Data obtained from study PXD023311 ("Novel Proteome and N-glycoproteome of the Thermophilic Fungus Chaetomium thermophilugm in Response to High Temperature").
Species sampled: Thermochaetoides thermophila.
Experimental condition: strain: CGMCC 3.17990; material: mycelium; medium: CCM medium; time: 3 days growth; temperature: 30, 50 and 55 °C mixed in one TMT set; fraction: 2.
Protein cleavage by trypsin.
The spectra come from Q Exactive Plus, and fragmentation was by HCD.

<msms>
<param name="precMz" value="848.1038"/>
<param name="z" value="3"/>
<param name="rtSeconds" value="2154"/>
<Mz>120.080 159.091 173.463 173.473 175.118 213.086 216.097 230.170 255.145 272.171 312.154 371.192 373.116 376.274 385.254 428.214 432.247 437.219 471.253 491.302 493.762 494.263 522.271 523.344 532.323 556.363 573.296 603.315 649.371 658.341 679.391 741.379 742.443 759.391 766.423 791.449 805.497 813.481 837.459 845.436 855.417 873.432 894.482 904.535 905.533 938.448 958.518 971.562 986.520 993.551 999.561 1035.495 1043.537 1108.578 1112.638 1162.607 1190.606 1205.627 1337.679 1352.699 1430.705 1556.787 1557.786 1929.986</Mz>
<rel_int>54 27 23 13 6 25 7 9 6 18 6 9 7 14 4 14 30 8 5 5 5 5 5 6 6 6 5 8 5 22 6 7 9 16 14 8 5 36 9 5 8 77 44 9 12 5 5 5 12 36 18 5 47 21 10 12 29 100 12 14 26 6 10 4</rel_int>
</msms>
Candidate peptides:
* (tmt)-AMPETNIGFFPDVGASFFLPR, probability 99%
Elemental formula: C117[13C]4H177N26[15N]O31S
Monoisotopic mass: 2541.2929 Da
Mass error: -1.3 ppm
Explained intensity: 69%
Backbone bonds with an ion: 18 of 20
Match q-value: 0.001
Protein match: 3-hydroxyisobutyryl-CoA hydrolase (CTHT_0061360, G0SFA5)
Protein's organism: Chaetomium thermophilum
Order taken from the database: A1-M2, P3-E4
Interpreted peaks: 1205.627 y11, 873.432 b6, 120.080 Imm-F, 1043.537 b8, 894.482 y8, 993.551 y9, 432.247 b2, 1190.606 b9, 213.086 PD internal, 658.341 b4, 1108.578 y10, 272.171 y2, 759.391 b5, 1352.699 y12, 766.423 y6, 1337.679 b10, 986.520 b7, 1162.607 a9, 1557.786 y14 13C, 230.170 cleaved tag, 837.459 y7, 855.417 b6-H2O, 603.315 y11(2+), 741.379 b5-H2O, 216.097 TN internal, 532.323 y4, 1556.787 y14, 255.145 y2-NH3, 679.391 y5, 175.118 y1, 312.154 PDV internal, 958.518 a7, 845.436 a6, 385.254 y3